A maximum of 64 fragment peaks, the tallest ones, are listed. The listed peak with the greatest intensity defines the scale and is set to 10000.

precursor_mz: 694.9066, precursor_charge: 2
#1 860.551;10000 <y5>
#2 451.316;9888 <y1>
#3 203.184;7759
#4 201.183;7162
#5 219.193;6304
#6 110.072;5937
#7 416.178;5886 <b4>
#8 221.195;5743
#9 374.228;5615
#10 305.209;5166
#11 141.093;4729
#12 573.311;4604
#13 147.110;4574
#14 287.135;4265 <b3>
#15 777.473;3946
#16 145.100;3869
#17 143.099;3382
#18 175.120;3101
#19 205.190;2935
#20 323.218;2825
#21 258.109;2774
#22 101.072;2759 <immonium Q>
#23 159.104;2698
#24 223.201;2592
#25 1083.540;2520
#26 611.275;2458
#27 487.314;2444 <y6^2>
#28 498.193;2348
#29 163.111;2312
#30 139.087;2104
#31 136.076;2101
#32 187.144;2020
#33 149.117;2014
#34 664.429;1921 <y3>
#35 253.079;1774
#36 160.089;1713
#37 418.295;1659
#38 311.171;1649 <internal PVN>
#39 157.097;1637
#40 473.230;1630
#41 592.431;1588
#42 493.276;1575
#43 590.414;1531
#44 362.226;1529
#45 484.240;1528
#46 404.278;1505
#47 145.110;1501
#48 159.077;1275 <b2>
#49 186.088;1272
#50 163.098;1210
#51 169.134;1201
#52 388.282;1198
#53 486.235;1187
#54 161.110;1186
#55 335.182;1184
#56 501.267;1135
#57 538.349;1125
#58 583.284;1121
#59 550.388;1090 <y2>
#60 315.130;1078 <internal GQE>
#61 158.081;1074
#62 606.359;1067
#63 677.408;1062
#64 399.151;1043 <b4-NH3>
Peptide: TGQEIPVNVK[+304.2054]
ID confidence: secure
Mods: an iTRAQ 8-plex tag on K10 | Mass error: +0.6 ppm | Share of listed intensity explained: 24% | Precursor neutral mass: 1387.799 Da | Stretches of unproven order: T1-G2, P6-V7

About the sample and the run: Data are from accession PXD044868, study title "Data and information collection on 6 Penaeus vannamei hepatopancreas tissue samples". Sample species: Penaeus vannamei. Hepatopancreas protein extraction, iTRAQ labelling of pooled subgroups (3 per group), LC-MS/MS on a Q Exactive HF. Experimental condition: material: hepatopancreas; treatment: white spot syndrome virus infection; time: 12 h post infection. Digestion protease: trypsin. The experiment used Q Exactive HF as its mass spectrometer.